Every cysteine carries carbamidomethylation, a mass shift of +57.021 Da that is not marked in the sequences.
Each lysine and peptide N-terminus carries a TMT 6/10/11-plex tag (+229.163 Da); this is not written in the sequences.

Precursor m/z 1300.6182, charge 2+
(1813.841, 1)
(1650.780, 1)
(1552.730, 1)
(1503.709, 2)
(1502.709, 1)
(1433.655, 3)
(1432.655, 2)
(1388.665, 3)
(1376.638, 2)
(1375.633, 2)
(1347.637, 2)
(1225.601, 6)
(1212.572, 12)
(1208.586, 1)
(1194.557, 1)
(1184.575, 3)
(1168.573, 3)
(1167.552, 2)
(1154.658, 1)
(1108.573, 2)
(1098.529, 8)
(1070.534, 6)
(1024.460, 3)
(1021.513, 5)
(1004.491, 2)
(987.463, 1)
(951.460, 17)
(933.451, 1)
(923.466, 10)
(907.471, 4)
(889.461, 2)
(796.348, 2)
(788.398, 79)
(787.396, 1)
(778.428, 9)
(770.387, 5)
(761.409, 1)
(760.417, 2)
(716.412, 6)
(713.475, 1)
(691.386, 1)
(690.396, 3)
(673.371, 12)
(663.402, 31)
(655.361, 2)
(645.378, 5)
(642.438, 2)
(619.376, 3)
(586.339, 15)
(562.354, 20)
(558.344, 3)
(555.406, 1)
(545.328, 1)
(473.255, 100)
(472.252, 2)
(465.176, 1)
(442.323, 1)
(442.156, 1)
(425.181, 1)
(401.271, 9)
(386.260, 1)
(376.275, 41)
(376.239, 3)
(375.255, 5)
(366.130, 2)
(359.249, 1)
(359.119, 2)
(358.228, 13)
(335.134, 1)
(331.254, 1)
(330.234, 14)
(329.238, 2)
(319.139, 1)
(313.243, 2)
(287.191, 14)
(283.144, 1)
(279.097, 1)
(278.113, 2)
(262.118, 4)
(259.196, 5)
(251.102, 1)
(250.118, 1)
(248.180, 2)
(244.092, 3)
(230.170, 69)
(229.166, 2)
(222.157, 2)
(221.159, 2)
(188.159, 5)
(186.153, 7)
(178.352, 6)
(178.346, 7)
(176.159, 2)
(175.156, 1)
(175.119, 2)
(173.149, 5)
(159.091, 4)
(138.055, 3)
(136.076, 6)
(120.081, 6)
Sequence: GADLSDYFNYGFNEDTWK
Match probability: 99%
Error: -2.1 ppm
Share of listed intensity explained: 84%
Measured neutral mass: 2599.222 Da
Cleavage: one end was not made by the enzyme
Assigned peaks: 120.08 [Imm-F]; 136.08 [Imm-Y]; 159.09 [Imm-W]; 230.17 [whole tag]; 244.09 [int NE]; 250.12 [int NY-CO]; 251.10 [int DY-CO]; 259.20 [a1]; 262.12 [int FN]; 278.11 [int NY]; 279.10 [int DY]; 287.19 [b1]; 319.14 [int GFN]; 330.23 [a2]; 335.13 [int NYG]; 358.23 [b2]; 359.12 [int NED]; 359.25 [y1-NH3]; 366.13 [int SDY]; 376.28 [y1]; 425.18 [int YFN]; 473.26 [b3]; 545.33 [y2-NH3]; 558.34 [a4]; 562.35 [y2]; 586.34 [b4]; 645.38 [a5]; 655.36 [b5-H2O]; 663.40 [y3]; 673.37 [b5]; 760.42 [y4-H2O]; 761.41 [y4-NH3]; 770.39 [b6-H2O]; 778.43 [y4]; 788.40 [b6]; 889.46 [y5-H2O]; 907.47 [y5]; 923.47 [a7]; 933.45 [b7-H2O]; 951.46 [b7]; 1004.49 [y6-NH3]; 1021.51 [y6]; 1070.53 [a8]; 1098.53 [b8]; 1168.57 [y7]; 1184.58 [a9]; 1194.56 [b9-H2O]; 1208.59 [y8-NH3]; 1212.57 [b9]; 1225.60 [y8]; 1347.64 [a10]; 1375.63 [b10]; 1376.64 [b10 M+1]; 1388.67 [y9]; 1432.66 [b11]; 1433.66 [b11 M+1]; 1502.71 [y10]; 1503.71 [y10 M+1]

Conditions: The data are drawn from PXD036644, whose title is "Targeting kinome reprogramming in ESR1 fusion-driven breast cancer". Organisms in this study: Homo sapiens and Mus musculus. The sample: material: patient-derived xenograft tumor; clinical group: ER-positive breast cancer; fraction: 04. Proteolytic enzyme: trypsin. Spectra were recorded on LTQ Orbitrap using HCD fragmentation.